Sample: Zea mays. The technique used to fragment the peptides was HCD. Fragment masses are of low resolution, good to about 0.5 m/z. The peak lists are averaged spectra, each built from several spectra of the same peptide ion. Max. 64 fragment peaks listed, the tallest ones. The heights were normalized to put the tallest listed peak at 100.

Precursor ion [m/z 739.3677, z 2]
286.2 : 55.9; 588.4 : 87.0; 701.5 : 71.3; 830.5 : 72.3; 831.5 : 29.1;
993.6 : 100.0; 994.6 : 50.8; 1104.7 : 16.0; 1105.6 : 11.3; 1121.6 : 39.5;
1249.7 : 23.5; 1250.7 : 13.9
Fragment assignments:
286.2: b3
588.4: y6
701.5: y7
830.5: y8
831.5: y8+i
993.6: y9
994.6: y9+i
1104.7: y10-NH3
1105.6: y10-NH3+i
1121.6: y10
1249.7: y12
1250.7: y12+i
Peptide: DLGAQYELGGELGR - 0.99
Elemental formula: C63H100N18O23 | Calculated monoisotopic mass: 1476.7209 Da | Intensity explained: 100% | Bond coverage: 7 of 13